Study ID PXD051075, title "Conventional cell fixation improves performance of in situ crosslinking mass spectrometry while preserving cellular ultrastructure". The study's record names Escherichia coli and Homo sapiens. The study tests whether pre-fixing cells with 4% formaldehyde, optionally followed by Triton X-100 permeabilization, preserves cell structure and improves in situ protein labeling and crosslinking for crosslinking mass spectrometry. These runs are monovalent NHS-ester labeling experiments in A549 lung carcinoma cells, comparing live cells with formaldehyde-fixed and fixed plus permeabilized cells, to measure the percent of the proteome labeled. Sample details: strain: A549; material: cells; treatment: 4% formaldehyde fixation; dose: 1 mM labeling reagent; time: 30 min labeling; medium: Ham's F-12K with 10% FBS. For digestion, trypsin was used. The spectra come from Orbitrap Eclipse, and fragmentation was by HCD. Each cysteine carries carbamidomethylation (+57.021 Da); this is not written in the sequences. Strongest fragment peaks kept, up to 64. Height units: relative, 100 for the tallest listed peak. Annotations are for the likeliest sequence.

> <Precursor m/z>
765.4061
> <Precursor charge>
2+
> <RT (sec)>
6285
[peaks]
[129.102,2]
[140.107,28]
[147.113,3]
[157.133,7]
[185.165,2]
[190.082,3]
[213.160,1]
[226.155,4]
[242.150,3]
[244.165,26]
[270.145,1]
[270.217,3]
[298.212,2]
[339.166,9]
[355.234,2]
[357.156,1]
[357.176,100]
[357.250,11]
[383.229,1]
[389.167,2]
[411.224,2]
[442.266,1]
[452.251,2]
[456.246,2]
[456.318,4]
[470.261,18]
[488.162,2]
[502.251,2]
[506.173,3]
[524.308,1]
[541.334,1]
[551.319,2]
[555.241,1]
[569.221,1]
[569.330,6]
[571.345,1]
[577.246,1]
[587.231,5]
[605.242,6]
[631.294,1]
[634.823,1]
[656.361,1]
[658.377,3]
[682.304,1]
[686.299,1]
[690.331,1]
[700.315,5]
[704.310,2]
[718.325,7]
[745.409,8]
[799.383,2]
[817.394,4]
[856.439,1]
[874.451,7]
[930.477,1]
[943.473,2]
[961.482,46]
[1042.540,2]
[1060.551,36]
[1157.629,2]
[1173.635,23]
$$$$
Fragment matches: {"b3": 357.176, "y9": 961.482, "y10": 1060.551, "y2": 244.165, "y11": 1173.635, "b4": 470.261, "y3": 357.250, "b3-H2O": 339.166, "y7": 745.409, "y8": 874.451, "b5": 569.330, "y4": 456.318, "y2-H2O": 226.155, "int. GK[+56.0262]": 242.150, "int. K[+56.0262]L-CO": 270.217, "y6": 658.377, "y1": 147.113, "b4-H2O": 452.251, "y1-H2O": 129.102, "b5-H2O": 551.319, "int. K[+56.0262]L": 298.212, "int. GK[+56.0262]L": 355.234, "int. SSDV": 389.167, "y10-H2O": 1042.540, "y9-H2O": 943.473, "int. LV-CO": 185.165, "y5": 571.345, "a4": 442.266, "int. LV": 213.160, "b12-H2O^2": 634.823, "a5": 541.334, "b6": 656.361, "y8-H2O": 856.439}
Plausible peptides:
1. DGK[+56.0262]LVSESSDVLPK | 90%
Chemical formula: C66H112N16O25
Precursor error: -0.5 ppm
Protein match: Keratin, type II cytoskeletal 8 (KRT8, P05787)
Position in protein: 470-483
Species: Homo sapiens